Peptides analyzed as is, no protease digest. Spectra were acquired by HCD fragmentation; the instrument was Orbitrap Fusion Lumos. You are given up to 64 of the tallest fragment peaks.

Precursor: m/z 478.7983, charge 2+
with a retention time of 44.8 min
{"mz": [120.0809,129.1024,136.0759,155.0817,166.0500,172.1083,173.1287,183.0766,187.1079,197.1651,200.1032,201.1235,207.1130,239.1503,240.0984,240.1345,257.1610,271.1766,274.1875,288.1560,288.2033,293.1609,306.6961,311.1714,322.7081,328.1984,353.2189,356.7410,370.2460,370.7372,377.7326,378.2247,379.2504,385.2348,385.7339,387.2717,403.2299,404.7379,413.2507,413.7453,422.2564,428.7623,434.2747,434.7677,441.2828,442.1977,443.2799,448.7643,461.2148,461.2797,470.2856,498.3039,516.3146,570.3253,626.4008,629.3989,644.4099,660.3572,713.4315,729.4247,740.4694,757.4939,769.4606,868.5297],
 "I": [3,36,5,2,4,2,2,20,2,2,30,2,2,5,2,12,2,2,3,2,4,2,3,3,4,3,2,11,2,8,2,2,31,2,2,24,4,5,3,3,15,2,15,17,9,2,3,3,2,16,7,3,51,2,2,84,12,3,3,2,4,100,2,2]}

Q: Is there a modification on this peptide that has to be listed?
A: No.

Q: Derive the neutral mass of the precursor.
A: By the relation M = (m/z − 1.00728) × 2, M is 955.582 Da.

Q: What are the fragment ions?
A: [(288.20, "y2"), (387.27, "y3"), (516.31, "y4"), (629.40, "y5"), (757.49, "y6"), (379.25, "y6^2+"), (443.28, "y7^2+"), (200.10, "b2"), (328.20, "b3"), (441.28, "b4"), (570.33, "b5"), (413.25, "b7^2+"), (271.18, "y2-NH3"), (370.25, "y3-NH3"), (498.30, "y4-H2O"), (740.47, "y6-NH3"), (370.74, "y6-NH3^2+"), (868.53, "y7-NH3"), (434.27, "y7-H2O^2+"), (434.77, "y7-NH3^2+"), (183.08, "b2-NH3"), (311.17, "b3-NH3"), (404.74, "b7-NH3^2+"), (172.11, "a2"), (470.29, "precursor-NH3^2+"), (257.16, "internal QK")]

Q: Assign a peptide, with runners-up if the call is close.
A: AQKIEVRI
Est. probability: 99%

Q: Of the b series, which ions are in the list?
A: b2, b3, b4, b5 and b7.

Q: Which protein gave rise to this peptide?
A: AP-2 complex subunit mu (AP2M1, Q96CW1), residues 317 to 324.

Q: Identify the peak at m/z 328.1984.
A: The peak at m/z 328.1984 belongs to b3, i.e. the first 3 residues (AQK), charge 1+.

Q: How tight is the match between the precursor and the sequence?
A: Theory gives m/z 478.7980; the error is then +0.6 ppm.